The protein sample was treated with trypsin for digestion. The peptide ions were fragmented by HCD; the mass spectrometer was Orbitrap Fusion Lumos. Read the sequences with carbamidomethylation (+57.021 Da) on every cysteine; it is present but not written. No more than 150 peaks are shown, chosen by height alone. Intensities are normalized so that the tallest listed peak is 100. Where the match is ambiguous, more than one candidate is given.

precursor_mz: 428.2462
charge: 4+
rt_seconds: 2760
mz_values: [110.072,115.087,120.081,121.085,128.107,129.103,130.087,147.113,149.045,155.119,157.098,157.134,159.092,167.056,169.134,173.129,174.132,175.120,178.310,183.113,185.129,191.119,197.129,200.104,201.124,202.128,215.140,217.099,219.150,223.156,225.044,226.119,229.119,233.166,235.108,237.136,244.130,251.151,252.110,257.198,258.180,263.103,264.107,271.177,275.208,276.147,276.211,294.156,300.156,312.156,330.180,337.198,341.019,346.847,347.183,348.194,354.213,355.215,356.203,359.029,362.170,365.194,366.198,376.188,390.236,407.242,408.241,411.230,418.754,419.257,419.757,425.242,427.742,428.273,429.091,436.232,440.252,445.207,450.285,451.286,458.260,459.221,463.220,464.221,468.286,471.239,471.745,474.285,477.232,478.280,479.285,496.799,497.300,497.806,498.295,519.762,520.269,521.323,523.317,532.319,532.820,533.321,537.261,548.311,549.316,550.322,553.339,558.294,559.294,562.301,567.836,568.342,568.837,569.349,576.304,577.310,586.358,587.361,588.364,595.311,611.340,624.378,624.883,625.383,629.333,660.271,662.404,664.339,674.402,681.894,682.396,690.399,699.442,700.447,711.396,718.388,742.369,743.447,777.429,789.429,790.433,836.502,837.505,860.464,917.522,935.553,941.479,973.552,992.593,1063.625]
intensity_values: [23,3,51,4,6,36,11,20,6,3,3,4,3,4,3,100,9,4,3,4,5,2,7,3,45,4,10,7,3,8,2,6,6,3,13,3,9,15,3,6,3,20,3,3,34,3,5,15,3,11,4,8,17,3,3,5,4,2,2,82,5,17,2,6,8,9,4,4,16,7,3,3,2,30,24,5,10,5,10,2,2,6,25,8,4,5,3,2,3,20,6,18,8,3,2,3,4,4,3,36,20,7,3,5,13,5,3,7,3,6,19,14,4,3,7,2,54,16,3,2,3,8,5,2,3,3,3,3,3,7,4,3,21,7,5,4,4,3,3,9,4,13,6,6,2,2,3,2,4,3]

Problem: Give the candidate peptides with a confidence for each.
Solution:
- TVFDLAAGVHLPVDKK, probability 99%

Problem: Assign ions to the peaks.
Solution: 110.072 is imm(H) | 120.081 is imm(F) | 121.085 is imm(F) 13C | 129.103 is y1-18 | 130.087 is y1-17 | 147.113 is y1 | 157.098 is int. GV | 157.134 is int. LA-28 | 169.134 is int. PV-28 | 173.129 is a2 | 174.132 is a2 13C | 183.113 is b2-18 | 185.129 is int. LA | 197.129 is int. PV | 200.104 is int. AAG | 201.124 is b2 | 202.128 is b2 13C | 223.156 is int. HL-28 | 229.119 is int. DL | 235.108 is int. FD-28 | 237.136 is int. VH | 244.130 is int. DK | 251.151 is int. HL | 257.198 is y2-18 | 258.180 is y2-17 | 263.103 is int. FD | 264.107 is int. FD 13C | 275.208 is y2 | 276.211 is y2 13C | 294.156 is int. GVH | 300.156 is int. DLA | 312.156 is int. PVD | 330.180 is b3-18 | 348.194 is b3 | 362.170 is int. VFD | 365.194 is int. AGVH | 366.198 is int. AGVH 13C | 376.188 is int. FDL | 390.236 is y3 | 407.242 is int. GVHL | 408.241 is int. GVHL 13C | 418.754 is y7(2+) | 419.257 is y7(2+) 13C | 419.757 is y7(2+) 13C2 | 425.242 is int. LPVD | 440.252 is int. PVDK | 445.207 is b4-18 | 463.220 is b4 | 464.221 is b4 13C | 468.286 is y8(2+) | 496.799 is y9(2+) | 497.300 is y9(2+) 13C | 497.806 is y9(2+) 13C2 | 523.317 is y10-18(2+) | 532.319 is y10(2+) | 532.820 is y10(2+) 13C | 533.321 is y10(2+) 13C2 | 548.311 is a5 | 558.294 is b5-18 | 559.294 is b5-18 13C | 567.836 is y11(2+) | 568.342 is y11(2+) 13C | 576.304 is b5 | 577.310 is b5 13C | 586.358 is y5 | 587.361 is y5 13C | 588.364 is y5 13C2 | 611.340 is b12(2+) | 624.378 is y12(2+) | 624.883 is y12(2+) 13C | 625.383 is y12(2+) 13C2 | 629.333 is b6-18 | 681.894 is y13(2+) | 682.396 is y13(2+) 13C | 699.442 is y6 | 700.447 is y6 13C | 836.502 is y7 | 837.505 is y7 13C | 992.593 is y9 | 1063.625 is y10

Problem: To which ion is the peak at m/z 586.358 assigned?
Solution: What appears at m/z 586.358 is y5, namely the last 5 residues (PVDKK), charge 1+.